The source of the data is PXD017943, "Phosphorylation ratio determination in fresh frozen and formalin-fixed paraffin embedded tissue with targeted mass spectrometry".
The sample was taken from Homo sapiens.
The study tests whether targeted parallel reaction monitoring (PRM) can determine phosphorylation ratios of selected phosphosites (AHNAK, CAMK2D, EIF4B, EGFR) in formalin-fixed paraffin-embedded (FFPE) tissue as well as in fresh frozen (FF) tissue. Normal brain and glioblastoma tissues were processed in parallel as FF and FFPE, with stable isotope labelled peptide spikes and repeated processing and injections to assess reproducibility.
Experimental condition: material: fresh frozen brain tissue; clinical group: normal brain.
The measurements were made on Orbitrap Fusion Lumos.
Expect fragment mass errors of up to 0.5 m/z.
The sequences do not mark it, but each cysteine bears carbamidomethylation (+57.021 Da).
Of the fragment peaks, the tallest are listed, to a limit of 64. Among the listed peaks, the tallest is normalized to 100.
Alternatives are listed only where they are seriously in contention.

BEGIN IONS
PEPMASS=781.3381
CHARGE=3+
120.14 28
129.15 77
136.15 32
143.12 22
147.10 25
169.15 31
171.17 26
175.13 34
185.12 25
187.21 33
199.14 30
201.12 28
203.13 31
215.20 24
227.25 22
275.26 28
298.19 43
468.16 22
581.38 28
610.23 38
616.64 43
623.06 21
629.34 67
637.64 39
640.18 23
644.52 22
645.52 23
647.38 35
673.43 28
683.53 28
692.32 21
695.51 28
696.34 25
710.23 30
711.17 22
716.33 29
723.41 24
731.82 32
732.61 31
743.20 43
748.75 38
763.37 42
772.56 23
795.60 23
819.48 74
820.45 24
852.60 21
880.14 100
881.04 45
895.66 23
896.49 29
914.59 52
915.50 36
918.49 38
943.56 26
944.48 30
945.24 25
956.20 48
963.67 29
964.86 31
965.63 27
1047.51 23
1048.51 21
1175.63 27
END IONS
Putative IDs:
1. DSLTS[+79.9663]PEDELGAEVGDEAGDKK, probable, 95%
Calculated mass: 2340.9846 Da
Share of listed intensity explained: 36%
Bonds covered: 11 of 21
Measured neutral mass: 2340.992 Da
Fragment assignments: 129.15 -> y1-H2O | 147.10 -> y1 | 175.13 -> a2 | 185.12 -> b2-H2O | 203.13 -> b2 | 275.26 -> y2 | 298.19 -> b3-H2O | 647.38 -> y6 | 743.20 -> y21(3+) | 748.75 -> parent-H3PO4(3+) | 819.48 -> y8 | 820.45 -> y8+i | 880.14 -> y17(2+) | 914.59 -> y18-H3PO4(2+) | 918.49 -> y9 | 963.67 -> y18(2+) | 1047.51 -> y10 | 1175.63 -> y12